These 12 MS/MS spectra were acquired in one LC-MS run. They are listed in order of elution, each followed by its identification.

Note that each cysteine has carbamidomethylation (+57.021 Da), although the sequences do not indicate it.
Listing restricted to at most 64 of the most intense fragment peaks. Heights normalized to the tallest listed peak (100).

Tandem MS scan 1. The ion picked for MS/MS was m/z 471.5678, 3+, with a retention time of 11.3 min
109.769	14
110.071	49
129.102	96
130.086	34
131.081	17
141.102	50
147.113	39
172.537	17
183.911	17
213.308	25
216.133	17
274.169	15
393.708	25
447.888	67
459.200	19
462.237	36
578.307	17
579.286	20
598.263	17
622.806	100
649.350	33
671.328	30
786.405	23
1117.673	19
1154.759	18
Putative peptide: APSAYHHASESKK [firm, 99%]
Matched intensity: 80%; Cleavages seen: 8 of 12
Peak assignments: 110.071 is imm(H), 129.102 is y1-H2O, 130.086 is y1-NH3, 141.102 is a2, 147.113 is y1, 216.133 is int SK, 393.708 is y7²⁺, 447.888 is y12³⁺, 459.200 is int SAYH, 462.237 is y8²⁺, 578.307 is y5, 579.286 is y10²⁺, 622.806 is y11²⁺, 649.350 is y6, 671.328 is y12²⁺, 786.405 is y7

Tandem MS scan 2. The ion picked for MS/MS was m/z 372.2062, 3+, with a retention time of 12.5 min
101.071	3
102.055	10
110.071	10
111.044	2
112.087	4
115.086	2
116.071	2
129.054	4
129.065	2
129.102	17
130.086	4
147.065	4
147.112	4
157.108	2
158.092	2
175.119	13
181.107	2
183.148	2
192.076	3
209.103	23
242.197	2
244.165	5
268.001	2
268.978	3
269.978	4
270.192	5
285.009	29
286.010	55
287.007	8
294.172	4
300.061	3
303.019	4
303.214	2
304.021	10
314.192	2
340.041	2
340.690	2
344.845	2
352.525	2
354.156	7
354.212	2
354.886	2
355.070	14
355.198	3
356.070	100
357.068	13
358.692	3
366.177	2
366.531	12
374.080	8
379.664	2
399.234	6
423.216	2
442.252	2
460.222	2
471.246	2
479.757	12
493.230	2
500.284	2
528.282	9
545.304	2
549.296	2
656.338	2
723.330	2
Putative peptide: RLEEQQRR [firm, 99%]
Matched intensity: 21%; Cleavages seen: 6 of 7
Peak assignments: 101.071 is imm(Q), 102.055 is imm(E), 112.087 is imm(R-NH3), 157.108 is y1-H2O, 158.092 is y1-NH3, 175.119 is y1, 242.197 is a2, 270.192 is b2, 294.172 is y4²⁺, 314.192 is y2-NH3, 358.692 is y5²⁺, 366.531 is precursor-NH3³⁺, 399.234 is b3, 423.216 is y6²⁺, 442.252 is y3-NH3, 471.246 is y7-NH3²⁺, 479.757 is y7²⁺, 500.284 is a4, 528.282 is b4, 656.338 is b5

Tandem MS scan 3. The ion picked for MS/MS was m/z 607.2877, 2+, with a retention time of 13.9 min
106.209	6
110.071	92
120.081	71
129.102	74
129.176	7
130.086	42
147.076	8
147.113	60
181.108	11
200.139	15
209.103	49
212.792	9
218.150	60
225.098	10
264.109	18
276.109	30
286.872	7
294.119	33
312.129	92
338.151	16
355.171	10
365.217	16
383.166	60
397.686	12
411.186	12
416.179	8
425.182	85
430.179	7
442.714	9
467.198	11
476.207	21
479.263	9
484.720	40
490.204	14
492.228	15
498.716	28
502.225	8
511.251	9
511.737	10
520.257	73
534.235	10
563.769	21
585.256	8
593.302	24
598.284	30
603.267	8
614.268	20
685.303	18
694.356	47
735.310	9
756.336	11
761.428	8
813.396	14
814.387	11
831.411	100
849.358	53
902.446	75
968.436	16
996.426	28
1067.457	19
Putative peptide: SSHAHTNNFAK [firm, 99%]
Matched intensity: 83%; Cleavages seen: 10 of 10
Peak assignments: 110.071 is imm(H), 120.081 is imm(F), 129.102 is y1-H2O, 130.086 is y1-NH3, 147.076 is a2, 147.113 is y1, 181.108 is int HA-CO, 200.139 is y2-H2O, 209.103 is int HA, 218.150 is y2, 225.098 is int SH, 294.119 is b3-H2O, 312.129 is b3, 355.171 is a4, 365.217 is y3, 383.166 is b4, 416.179 is b8-H2O²⁺, 425.182 is b8²⁺, 467.198 is int HTNN, 479.263 is y4, 490.204 is b9-NH3²⁺, 498.716 is b9²⁺, 511.251 is y9-H2O²⁺, 511.737 is y9-NH3²⁺, 520.257 is y9²⁺, 534.235 is b10²⁺, 563.769 is y10²⁺, 593.302 is y5, 598.284 is precursor-H2O²⁺, 603.267 is b6-H2O, 694.356 is y6, 735.310 is b7, 813.396 is y7-H2O, 814.387 is y7-NH3, 831.411 is y7, 849.358 is b8, 902.446 is y8, 968.436 is a9, 996.426 is b9, 1067.457 is b10

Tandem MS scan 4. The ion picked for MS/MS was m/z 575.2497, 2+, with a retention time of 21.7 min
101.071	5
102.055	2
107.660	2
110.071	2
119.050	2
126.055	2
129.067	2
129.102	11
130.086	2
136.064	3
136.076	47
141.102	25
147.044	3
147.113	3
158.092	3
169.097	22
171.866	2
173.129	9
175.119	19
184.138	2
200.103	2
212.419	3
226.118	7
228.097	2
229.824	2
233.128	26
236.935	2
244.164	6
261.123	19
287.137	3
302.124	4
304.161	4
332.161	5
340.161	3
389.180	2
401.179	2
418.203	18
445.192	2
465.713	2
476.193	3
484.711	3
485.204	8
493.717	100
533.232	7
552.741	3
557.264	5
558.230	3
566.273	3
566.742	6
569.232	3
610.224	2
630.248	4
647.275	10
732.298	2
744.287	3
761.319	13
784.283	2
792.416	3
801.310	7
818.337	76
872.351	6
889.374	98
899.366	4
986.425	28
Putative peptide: YPAGNNDNER [firm, 99%]
Matched intensity: 86%; Cleavages seen: 9 of 9
Peak assignments: 101.071 is int AG-CO, 102.055 is imm(E), 129.067 is int AG, 136.076 is imm(Y), 141.102 is int PA-CO, 158.092 is y1-NH3, 169.097 is int PA, 175.119 is y1, 226.118 is int PAG, 233.128 is a2, 261.123 is b2, 287.137 is y2-NH3, 304.161 is y2, 332.161 is b3, 340.161 is int PAGN, 389.180 is b4, 401.179 is y3-NH3, 418.203 is y3, 445.192 is y8²⁺, 484.711 is y9-H2O²⁺, 485.204 is y9-NH3²⁺, 493.717 is y9²⁺, 533.232 is y4, 566.742 is precursor-NH3²⁺, 569.232 is int PAGNND, 630.248 is y5-NH3, 647.275 is y5, 732.298 is b7, 744.287 is y6-NH3, 761.319 is y6, 801.310 is y7-NH3, 818.337 is y7, 872.351 is y8-NH3, 889.374 is y8, 986.425 is y9

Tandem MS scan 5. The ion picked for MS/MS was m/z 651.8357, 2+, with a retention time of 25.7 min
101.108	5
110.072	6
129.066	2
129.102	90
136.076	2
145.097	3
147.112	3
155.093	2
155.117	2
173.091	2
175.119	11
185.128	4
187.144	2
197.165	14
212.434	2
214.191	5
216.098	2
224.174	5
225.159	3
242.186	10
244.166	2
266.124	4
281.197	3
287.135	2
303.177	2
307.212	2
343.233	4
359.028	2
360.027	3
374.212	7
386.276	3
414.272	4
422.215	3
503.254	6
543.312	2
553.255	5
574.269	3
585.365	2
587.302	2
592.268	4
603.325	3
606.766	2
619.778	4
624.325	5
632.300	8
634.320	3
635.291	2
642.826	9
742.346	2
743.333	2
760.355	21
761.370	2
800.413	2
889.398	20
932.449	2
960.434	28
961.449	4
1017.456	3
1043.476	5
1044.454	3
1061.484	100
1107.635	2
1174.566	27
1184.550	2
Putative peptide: KITAEQEEAQR [firm, 99%]
Matched intensity: 60%; Cleavages seen: 10 of 10
Peak assignments: 101.108 is a1, 145.097 is int TA-CO, 173.091 is int TA, 175.119 is y1, 214.191 is a2, 224.174 is b2-H2O, 225.159 is b2-NH3, 242.186 is b2, 303.177 is y2, 343.233 is b3, 374.212 is y3, 386.276 is a4, 414.272 is b4, 503.254 is y4, 543.312 is b5, 632.300 is y5, 642.826 is precursor-H2O²⁺, 742.346 is y6-H2O, 743.333 is y6-NH3, 760.355 is y6, 800.413 is b7, 889.398 is y7, 960.434 is y8, 1043.476 is y9-H2O, 1044.454 is y9-NH3, 1061.484 is y9, 1174.566 is y10

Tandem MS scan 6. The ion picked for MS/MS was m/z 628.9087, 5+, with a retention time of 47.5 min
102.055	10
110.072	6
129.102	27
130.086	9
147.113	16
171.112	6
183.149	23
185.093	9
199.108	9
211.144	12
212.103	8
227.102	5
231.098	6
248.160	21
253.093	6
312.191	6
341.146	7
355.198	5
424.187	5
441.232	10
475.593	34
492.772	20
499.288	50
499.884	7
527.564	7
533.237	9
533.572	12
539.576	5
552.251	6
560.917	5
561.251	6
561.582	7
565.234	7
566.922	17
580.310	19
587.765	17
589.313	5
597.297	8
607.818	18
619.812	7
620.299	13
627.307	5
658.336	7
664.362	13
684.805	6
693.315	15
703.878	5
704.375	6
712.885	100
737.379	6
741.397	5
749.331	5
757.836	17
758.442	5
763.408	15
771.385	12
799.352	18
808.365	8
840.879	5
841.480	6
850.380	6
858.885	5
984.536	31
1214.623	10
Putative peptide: TPNHDGGKHTEPNETTPLTEPEKGPVETK [good, 90%]
Matched intensity: 68%; Cleavages seen: 13 of 28
Peak assignments: 102.055 is imm(E), 110.072 is imm(H), 129.102 is y1-H2O, 130.086 is y1-NH3, 147.113 is y1, 171.112 is a2, 183.149 is int PL-CO, 199.108 is b2, 211.144 is int PL, 212.103 is int PN, 227.102 is int EP, 231.098 is int TE, 248.160 is y2, 253.093 is int HD, 312.191 is int TPL, 341.146 is int EPN, 355.198 is int PEK, 441.232 is int PLTE, 475.593 is y13³⁺, 492.772 is y9²⁺, 565.234 is b5, 587.765 is b11²⁺, 607.818 is y11²⁺, 664.362 is y12²⁺, 684.805 is b13-NH3²⁺, 693.315 is b13²⁺, 703.878 is y13-H2O²⁺, 704.375 is y13-NH3²⁺, 712.885 is y13²⁺, 757.836 is b14²⁺, 758.442 is y7, 763.408 is y14²⁺, 799.352 is b15-H2O²⁺, 808.365 is b15²⁺, 858.885 is b16²⁺, 984.536 is y9, 1214.623 is y11

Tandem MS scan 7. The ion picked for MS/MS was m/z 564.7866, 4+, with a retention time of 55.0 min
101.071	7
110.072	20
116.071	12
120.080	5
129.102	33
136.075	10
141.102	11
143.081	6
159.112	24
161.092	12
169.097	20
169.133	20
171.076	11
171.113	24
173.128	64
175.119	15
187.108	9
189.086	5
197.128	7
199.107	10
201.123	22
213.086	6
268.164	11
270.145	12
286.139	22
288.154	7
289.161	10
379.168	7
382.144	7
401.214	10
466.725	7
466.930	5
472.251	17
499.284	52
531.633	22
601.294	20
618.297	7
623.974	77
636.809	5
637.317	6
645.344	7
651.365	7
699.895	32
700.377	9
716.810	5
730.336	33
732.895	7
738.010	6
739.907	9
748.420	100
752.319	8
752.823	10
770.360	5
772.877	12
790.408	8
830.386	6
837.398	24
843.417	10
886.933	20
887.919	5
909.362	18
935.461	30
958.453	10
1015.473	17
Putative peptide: TVSVPVEGRPHGEHEYHLGR [good, 90%]
Matched intensity: 33%; Cleavages seen: 8 of 19
Peak assignments: 110.072 is imm(H), 136.075 is imm(Y), 173.128 is a2, 175.119 is y1, 201.123 is b2, 270.145 is b3-H2O, 286.139 is int VEG, 288.154 is b3, 623.974 is y16³⁺, 645.344 is y5, 772.877 is y13²⁺, 837.398 is y14²⁺, 886.933 is y15²⁺, 935.461 is y16²⁺

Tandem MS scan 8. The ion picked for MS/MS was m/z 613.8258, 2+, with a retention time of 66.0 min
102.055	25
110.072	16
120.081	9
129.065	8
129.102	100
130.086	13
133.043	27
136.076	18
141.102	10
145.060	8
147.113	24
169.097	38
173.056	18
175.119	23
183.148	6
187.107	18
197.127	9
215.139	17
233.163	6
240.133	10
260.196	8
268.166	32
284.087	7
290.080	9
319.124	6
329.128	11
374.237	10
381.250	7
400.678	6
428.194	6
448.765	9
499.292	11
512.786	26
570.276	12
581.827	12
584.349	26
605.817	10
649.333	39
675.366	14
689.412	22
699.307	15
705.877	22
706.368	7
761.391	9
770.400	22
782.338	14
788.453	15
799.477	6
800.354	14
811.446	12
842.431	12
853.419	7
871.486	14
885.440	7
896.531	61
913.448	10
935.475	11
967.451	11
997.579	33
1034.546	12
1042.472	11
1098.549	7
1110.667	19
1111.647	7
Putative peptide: KYM(ox)LSVDNLK [good, 90%]
Matched intensity: 26%; Cleavages seen: 7 of 9
Peak assignments: 129.102 is y1-H2O, 130.086 is y1-NH3, 136.076 is imm(Y), 147.113 is y1, 260.196 is y2, 374.237 is y3, 581.827 is precursor-CH4SO²⁺, 675.366 is y6, 788.453 is y7, 853.419 is b7, 871.486 is y8-CH4SO, 935.475 is y8, 967.451 is b8, 1034.546 is y9-CH4SO, 1098.549 is y9
Probable co-eluting peptide: DGECPAVITPSKPLAQR (3+, m/z 613.65): 173.056 is b2, 175.119 is y1, 584.349 is y5, 799.477 is y7, 896.531 is y8, 997.579 is y9, 1110.667 is y10

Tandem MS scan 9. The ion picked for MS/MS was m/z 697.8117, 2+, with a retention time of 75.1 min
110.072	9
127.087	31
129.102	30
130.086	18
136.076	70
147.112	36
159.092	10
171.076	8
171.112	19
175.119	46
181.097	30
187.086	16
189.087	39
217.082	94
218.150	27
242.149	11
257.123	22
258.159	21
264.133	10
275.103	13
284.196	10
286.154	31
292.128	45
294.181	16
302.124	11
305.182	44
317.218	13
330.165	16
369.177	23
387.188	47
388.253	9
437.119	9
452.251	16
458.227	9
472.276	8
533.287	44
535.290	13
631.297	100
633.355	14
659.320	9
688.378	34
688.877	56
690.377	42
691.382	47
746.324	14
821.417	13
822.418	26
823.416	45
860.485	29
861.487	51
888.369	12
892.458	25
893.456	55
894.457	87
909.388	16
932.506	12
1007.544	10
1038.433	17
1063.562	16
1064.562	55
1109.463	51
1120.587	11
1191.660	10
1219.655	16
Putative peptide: VWAEYDPAACGR [firm, 99%]
Matched intensity: 21%; Cleavages seen: 6 of 11
Peak assignments: 136.076 is imm(Y), 159.092 is imm(W), 175.119 is y1, 258.159 is a2, 286.154 is b2, 631.297 is y6, 746.324 is y7, 909.388 is y8, 1038.433 is y9, 1109.463 is y10
Probable co-eluting peptide: SEIGIAMGSGTAVAK (2+, m/z 696.36): 147.112 is y1, 217.082 is b2, 218.150 is y2, 317.218 is y3, 330.165 is b3, 387.188 is b4, 388.253 is y4, 633.355 is y7, 690.377 is y8, 821.417 is y9, 892.458 is y10

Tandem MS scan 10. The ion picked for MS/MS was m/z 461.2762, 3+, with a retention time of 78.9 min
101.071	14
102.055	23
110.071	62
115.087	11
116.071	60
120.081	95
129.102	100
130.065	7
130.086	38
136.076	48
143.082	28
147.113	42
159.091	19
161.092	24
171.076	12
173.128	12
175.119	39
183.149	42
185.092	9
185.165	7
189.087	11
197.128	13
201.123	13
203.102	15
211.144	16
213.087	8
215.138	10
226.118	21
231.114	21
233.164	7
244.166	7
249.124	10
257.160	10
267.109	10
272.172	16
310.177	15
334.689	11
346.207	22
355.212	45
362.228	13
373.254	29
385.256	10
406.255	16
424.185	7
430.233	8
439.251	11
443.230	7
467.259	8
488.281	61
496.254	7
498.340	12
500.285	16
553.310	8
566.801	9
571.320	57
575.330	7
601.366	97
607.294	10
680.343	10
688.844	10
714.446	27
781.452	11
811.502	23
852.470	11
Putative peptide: NKTGVAPIIDVVR [firm, 99%]
Matched intensity: 30%; Cleavages seen: 7 of 12
Peak assignments: 175.119 is y1, 226.118 is b2-NH3, 257.160 is y2-NH3, 334.689 is b7²⁺, 373.254 is y3, 406.255 is y7²⁺, 439.251 is int PIID, 488.281 is y4, 500.285 is b5, 553.310 is b6-H2O, 571.320 is b6, 601.366 is y5, 714.446 is y6, 781.452 is b8, 811.502 is y7

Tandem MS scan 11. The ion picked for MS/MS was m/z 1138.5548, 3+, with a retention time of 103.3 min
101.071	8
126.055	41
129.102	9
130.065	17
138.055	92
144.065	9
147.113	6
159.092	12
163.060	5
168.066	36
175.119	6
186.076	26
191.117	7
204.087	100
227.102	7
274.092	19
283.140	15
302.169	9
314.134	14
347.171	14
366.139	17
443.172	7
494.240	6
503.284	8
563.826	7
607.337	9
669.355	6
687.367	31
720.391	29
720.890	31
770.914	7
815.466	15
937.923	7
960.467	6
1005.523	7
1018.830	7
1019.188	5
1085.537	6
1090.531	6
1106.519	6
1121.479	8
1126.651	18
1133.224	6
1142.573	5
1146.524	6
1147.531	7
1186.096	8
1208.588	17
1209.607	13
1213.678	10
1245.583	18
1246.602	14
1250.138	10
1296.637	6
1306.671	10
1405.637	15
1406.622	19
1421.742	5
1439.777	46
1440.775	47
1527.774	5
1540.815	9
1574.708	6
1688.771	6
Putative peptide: AFQFVETHGEVCPANWTPESPTIKPSPTASK [good, 90%]
Matched intensity: 43%; Cleavages seen: 14 of 30
Peak assignments: 101.071 is imm(Q), 129.102 is y1-H2O, 147.113 is y1, 159.092 is imm(W), 191.117 is a2, 283.140 is int PAN, 314.134 is int PES, 347.171 is b3, 443.172 is int CPAN, 494.240 is b4, 503.284 is y5, 563.826 is y11²⁺, 607.337 is y12²⁺, 669.355 is y7-H2O, 687.367 is y7, 720.391 is y14²⁺, 720.890 is y14²⁺ iso1, 770.914 is y15²⁺, 815.466 is y8, 960.467 is b8, 1126.651 is y11, 1146.524 is b10, 1147.531 is b10 iso1, 1213.678 is y12, 1245.583 is b11, 1405.637 is b12, 1439.777 is y14, 1440.775 is y14 iso1, 1540.815 is y15

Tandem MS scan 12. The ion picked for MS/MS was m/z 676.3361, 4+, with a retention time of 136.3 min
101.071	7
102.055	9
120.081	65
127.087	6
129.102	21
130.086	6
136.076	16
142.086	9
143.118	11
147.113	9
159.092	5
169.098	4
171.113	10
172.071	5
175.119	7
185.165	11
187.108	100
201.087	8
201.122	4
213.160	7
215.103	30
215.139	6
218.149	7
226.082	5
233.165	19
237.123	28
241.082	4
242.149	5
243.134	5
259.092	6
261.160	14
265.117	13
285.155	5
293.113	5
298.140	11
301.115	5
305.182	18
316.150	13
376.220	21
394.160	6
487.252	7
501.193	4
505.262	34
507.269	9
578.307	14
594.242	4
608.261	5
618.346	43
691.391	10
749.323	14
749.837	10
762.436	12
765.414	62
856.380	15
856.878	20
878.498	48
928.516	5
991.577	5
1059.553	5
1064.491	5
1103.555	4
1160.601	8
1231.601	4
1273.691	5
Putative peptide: DVTYEEAKQFAEENGLLFLEASAK [firm, 99%]
Matched intensity: 82%; Cleavages seen: 13 of 23
Peak assignments: 101.071 is imm(Q), 102.055 is imm(E), 120.081 is imm(F), 129.102 is y1-H2O, 130.086 is y1-NH3, 136.076 is imm(Y), 143.118 is int GL-CO, 147.113 is y1, 171.113 is int GL, 172.071 is int NG, 187.108 is a2, 201.087 is int EA, 201.122 is y2-NH3, 215.103 is b2, 215.139 is int LE-CO, 218.149 is y2, 233.165 is int LF-CO, 237.123 is int TY-CO, 241.082 is int EE-H2O, 243.134 is int LE, 259.092 is int EE, 261.160 is int LF, 265.117 is int TY, 285.155 is int NGL, 293.113 is int YE, 298.140 is b3-H2O, 301.115 is int ENG, 305.182 is y3, 316.150 is b3, 376.220 is y4, 394.160 is int TYE, 487.252 is y5-H2O, 505.262 is y5, 608.261 is b5, 618.346 is y6, 765.414 is y7, 856.380 is b15²⁺, 856.878 is b15²⁺ iso1, 878.498 is y8, 991.577 is y9, 1064.491 is b9, 1103.555 is y20-H2O²⁺

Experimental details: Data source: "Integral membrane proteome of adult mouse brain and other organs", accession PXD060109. Taxon: Mus musculus. Recorded for this sample: genotype: wild type; material: forebrain; extract: integral membrane fraction (carbonate-extracted); time: adult. Digestion was done with trypsin.